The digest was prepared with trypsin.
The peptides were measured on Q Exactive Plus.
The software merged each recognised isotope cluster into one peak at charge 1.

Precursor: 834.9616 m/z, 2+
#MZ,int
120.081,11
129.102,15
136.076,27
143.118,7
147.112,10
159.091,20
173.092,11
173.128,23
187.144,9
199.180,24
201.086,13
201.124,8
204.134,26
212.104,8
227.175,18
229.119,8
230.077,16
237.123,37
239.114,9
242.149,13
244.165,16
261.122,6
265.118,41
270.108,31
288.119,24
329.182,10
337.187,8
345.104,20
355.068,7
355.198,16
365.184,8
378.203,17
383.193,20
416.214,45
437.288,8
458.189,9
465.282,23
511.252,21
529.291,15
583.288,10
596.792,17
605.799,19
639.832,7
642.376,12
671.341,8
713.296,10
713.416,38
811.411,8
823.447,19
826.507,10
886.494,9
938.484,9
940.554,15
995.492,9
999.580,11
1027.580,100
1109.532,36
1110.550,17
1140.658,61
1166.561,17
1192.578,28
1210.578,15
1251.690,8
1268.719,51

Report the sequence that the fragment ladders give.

At charge 2+, a precursor m/z of 834.9616 gives a neutral mass of 1667.909 Da.

y-ion ladder, read starting at the C-terminus, from H2O plus a proton (19.018):
y1 147.112: +128.094 = K
y2 244.165: +97.053 = P
y3 416.214: +172.049 = D(+57.02)
y4 529.291: +113.077 = L/I
y5 642.376: +113.085 = L/I
y6 713.416: +71.040 = A
y7 826.507: +113.091 = L/I
y8 940.554: +114.047 = N
y9 1027.580: +87.026 = S
y10 1140.658: +113.078 = L/I
y11 1268.719: +128.061 = Q
Step from the last y ion to MH+: 400.20 = residues left unassigned

Starting from a proton (1.007), the b series reads from the N-terminus:
b2 201.086: +200.079 = a gap that fits A + E (order open)
b3 288.119: +87.033 = S

Across the two ladders, b 288.119 to the complement of y 1268.719: 113.09 = L/I

These singly charged ions give only part of the sequence: [200.079 Da]SLQLSNLALLD(+57.02)PK. I and L are not distinguished.

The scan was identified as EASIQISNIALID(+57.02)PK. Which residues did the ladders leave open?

Gap 200.079 -> EA (200.080)
The whole peptide comes to 1667.909 Da, against 1667.909 measured.

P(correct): 90%
Peak labels: 129.102 = y1-18, 147.112 = y1, 173.092 = a2, 173.128 = int(SI-28), 199.180 = int(LI-28), 201.086 = b2, 201.124 = int(SI), 227.175 = int(LI), 242.149 = int(IQ), 244.165 = y2, 270.108 = b3-18, 288.119 = b3, 329.182 = int(SIQ), 383.193 = b4-18, 416.214 = y3, 511.252 = b5-18, 529.291 = y4, 642.376 = y5, 713.416 = y6, 826.507 = y7, 938.484 = b9-18, 940.554 = y8, 1027.580 = y9, 1140.658 = y10, 1251.690 = y11-17, 1268.719 = y11